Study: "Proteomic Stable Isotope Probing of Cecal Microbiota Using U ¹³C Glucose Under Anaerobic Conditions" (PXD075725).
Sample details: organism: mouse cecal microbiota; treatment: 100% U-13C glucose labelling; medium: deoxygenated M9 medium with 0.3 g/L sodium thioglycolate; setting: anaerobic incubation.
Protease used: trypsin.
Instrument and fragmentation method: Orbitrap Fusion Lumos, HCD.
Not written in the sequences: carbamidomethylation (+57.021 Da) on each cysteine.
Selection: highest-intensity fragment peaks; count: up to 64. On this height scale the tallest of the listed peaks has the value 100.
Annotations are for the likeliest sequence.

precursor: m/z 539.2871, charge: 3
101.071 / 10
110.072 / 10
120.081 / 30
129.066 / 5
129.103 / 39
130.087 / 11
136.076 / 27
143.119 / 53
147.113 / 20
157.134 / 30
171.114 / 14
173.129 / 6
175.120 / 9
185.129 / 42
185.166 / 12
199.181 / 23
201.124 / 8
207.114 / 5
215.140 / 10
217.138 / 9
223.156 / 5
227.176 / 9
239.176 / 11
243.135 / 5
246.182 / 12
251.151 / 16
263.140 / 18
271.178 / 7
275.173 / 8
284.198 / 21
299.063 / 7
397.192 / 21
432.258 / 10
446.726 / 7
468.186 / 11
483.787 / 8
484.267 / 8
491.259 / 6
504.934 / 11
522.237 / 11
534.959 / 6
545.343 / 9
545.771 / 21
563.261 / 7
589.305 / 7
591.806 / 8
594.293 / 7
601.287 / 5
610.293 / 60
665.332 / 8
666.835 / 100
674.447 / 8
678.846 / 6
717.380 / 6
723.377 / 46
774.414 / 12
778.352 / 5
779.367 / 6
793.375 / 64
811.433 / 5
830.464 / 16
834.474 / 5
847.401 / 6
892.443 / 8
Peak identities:
ion	m/z
imm. Q	101.071
y1-H2O	129.103
y1-NH3	130.087
a2	143.119
y1	147.113
b2	171.114
y2	275.173
b3	284.198
y4	522.237
y9++	545.771
y10-H2O++	601.287
y10++	610.293
y11++	666.835
y12++	723.377
y7	847.401
Peptide matches:
  GLIIESRPLDCSQK	99%
Monoisotopic mass: 1614.8399 Da
Share of listed intensity explained: 42%
Bonds covered: 8 of 13